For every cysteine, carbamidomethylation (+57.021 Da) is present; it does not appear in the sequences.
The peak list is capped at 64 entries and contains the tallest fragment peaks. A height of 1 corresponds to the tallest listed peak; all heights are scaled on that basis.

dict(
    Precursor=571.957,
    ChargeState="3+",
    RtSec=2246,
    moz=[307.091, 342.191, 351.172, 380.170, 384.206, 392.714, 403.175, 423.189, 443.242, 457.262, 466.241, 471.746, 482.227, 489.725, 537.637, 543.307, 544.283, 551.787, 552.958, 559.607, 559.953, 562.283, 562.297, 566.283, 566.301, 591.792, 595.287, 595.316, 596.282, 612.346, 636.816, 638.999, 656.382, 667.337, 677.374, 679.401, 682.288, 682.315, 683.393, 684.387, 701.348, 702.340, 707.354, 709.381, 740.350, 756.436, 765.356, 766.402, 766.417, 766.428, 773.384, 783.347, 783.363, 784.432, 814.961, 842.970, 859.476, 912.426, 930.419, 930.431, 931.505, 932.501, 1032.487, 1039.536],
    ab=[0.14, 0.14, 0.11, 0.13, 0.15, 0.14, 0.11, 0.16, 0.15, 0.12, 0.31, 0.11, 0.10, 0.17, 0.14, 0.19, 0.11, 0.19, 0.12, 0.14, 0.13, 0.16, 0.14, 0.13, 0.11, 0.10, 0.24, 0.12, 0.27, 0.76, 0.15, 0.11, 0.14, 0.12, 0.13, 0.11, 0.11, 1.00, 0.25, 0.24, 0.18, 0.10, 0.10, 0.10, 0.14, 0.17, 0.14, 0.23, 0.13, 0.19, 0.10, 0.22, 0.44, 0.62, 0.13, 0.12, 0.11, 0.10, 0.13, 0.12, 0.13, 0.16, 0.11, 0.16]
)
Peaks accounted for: y4 (466.241), y5 +E (595.287), y6 +S (682.315), y7 +T (783.363), y8 +F (930.431), y13(3+) (482.227), b5 (612.346), b7 +AT (784.432), b8 +F (931.505), y7-H2O (765.356), y8-H2O (912.426), b5-NH3 (595.316), b7-H2O (766.417), b7-NH3(2+) (384.206), a7 (756.436), p-NH3(3+) (566.283)
Interpretation: RLVNEATFTSESGFR
Conf.: 99%
Alternatives: none
Modifications: none | Elemental formula: C74H116N22O25 | Explained intensity: 40% | Bonds covered: 7 of 14 | Precursor neutral mass: 1712.849 Da

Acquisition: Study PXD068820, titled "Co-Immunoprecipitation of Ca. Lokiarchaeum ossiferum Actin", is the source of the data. The sample was prepared from Candidatus Lokiarchaeum ossiferum. Sample conditions: material: formaldehyde-crosslinked cell lysate; treatment: anti-Lokiactin antibody pull-down; extract: immunoprecipitation, on-bead digest. Peptides were produced with trypsin as the protease. Instrument = timsTOF HT.